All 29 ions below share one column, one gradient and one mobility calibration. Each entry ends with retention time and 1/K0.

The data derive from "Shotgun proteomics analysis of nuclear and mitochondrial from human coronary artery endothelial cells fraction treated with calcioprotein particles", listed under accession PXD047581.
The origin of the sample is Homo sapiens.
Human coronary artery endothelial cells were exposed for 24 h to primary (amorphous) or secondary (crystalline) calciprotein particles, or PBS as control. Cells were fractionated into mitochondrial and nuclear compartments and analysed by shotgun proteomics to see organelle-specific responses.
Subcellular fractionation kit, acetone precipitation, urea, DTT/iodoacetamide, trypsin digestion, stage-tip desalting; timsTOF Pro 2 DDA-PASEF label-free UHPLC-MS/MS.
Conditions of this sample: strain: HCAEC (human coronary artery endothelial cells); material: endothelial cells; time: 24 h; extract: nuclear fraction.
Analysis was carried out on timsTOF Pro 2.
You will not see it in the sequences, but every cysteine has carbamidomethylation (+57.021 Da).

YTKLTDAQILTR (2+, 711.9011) RT 20.5 min; 1/K0 = 0.999
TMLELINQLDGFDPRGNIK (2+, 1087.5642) RT 47.9 min; 1/K0 = 1.257
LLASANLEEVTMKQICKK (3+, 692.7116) RT 28.9 min; 1/K0 = 0.946
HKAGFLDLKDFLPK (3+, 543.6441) RT 36.8 min; 1/K0 = 0.861
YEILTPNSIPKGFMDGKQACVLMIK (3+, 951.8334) RT 43.9 min; 1/K0 = 1.133
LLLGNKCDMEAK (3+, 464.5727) RT 15.4 min; 1/K0 = 0.781
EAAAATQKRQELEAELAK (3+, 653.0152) RT 14.0 min; 1/K0 = 0.942
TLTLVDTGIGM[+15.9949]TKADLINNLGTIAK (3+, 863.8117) RT 45.3 min; 1/K0 = 1.090
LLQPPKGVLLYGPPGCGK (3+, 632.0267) RT 34.0 min; 1/K0 = 0.829
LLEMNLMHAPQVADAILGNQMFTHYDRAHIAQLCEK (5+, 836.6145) RT 47.6 min; 1/K0 = 1.029
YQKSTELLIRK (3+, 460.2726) RT 10.4 min; 1/K0 = 0.763
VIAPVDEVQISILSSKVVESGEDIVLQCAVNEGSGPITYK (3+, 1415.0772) RT 52.4 min; 1/K0 = 1.318
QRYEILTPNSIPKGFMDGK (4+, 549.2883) RT 33.6 min; 1/K0 = 0.845
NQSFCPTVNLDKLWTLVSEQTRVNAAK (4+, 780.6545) RT 49.6 min; 1/K0 = 0.973
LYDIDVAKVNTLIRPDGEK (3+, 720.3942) RT 35.8 min; 1/K0 = 0.952
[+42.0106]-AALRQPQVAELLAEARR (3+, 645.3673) RT 39.0 min; 1/K0 = 0.930
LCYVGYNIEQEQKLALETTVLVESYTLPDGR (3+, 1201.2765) RT 52.0 min; 1/K0 = 1.148
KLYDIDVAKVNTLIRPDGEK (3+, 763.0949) RT 32.1 min; 1/K0 = 0.987
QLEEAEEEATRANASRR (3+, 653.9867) RT 10.6 min; 1/K0 = 0.903
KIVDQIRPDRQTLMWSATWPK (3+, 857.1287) RT 34.4 min; 1/K0 = 0.981
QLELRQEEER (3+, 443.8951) RT 10.0 min; 1/K0 = 0.756
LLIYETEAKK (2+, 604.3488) RT 15.4 min; 1/K0 = 0.961
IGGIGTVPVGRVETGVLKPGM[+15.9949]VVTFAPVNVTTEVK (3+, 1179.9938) RT 44.6 min; 1/K0 = 1.291
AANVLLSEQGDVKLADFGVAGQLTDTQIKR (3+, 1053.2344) RT 42.2 min; 1/K0 = 1.268
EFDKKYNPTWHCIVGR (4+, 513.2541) RT 20.1 min; 1/K0 = 0.860
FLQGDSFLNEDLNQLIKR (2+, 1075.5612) RT 45.5 min; 1/K0 = 1.304
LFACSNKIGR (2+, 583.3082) RT 11.9 min; 1/K0 = 0.930
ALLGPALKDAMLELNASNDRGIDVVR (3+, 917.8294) RT 44.7 min; 1/K0 = 1.108
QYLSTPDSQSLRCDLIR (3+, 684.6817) RT 29.8 min; 1/K0 = 0.886